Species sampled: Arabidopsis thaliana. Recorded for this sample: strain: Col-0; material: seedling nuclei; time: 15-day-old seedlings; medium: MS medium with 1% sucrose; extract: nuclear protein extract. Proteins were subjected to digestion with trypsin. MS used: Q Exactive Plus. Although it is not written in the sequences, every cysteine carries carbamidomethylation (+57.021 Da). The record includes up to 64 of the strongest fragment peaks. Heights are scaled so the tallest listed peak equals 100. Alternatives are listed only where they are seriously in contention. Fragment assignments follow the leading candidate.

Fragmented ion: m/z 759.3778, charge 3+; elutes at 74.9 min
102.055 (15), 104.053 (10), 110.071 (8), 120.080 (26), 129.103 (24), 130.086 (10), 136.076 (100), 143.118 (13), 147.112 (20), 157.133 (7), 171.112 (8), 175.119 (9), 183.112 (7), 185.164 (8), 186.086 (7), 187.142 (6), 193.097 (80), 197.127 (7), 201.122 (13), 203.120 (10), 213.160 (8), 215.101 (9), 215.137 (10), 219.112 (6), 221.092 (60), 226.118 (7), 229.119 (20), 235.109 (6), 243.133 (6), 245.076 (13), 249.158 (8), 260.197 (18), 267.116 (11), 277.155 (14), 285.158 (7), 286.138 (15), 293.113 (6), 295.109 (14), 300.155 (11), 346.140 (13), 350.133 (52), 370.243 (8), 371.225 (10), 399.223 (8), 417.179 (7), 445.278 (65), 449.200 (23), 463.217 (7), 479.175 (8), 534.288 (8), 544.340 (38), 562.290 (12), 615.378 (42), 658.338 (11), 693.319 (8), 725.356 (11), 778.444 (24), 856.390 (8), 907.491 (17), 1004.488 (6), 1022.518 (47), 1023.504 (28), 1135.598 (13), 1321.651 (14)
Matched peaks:
| m/z | ion |
|---|---|
| 102.055 | imm. E |
| 104.053 | imm. M |
| 129.103 | y1-H2O |
| 130.086 | y1-NH3 |
| 136.076 | imm. Y |
| 143.118 | int(AV-CO) |
| 147.112 | y1 |
| 171.112 | int(AV) |
| 185.164 | int(VL-CO) |
| 186.086 | int(GQ) |
| 193.097 | a2 |
| 201.122 | int(EV-CO) |
| 213.160 | int(VL) |
| 215.101 | int(VD) |
| 221.092 | b2 |
| 229.119 | int(EV) |
| 235.109 | int(YA) |
| 245.076 | int(DE) |
| 249.158 | int(LY-CO) |
| 260.197 | y2 |
| 267.116 | int(YM-CO) |
| 277.155 | int(LY) |
| 286.138 | int(VDA) |
| 293.113 | int(YE) |
| 295.109 | int(YM) |
| 300.155 | int(DAI) |
| 346.140 | int(MVD) |
| 350.133 | b3 |
| 370.243 | y3-H2O |
| 371.225 | y3-NH3 |
| 399.223 | int(VDAI) |
| 417.179 | int(MVDA) |
| 445.278 | y4 |
| 449.200 | b4 |
| 463.217 | int(EYAV) |
| 479.175 | int(DEYA) |
| 534.288 | a5 |
| 544.340 | y5 |
| 562.290 | b5 |
| 615.378 | y6 |
| 725.356 | b6 |
| 778.444 | y7 |
| 856.390 | b7 |
| 907.491 | y8 |
| 1004.488 | y9-H2O |
| 1022.518 | y9 |
| 1135.598 | y10 |
| 1321.651 | y12 |
Peptide: GYEVLYMVDAIDEYAVGQLK, 99%
PTMs: none
Formula: C104H158N22O33S
Error: +1.5 ppm
Observed mass: 2275.112 Da
Order taken from the database: G1-Y2, D9-A10, G17-Q18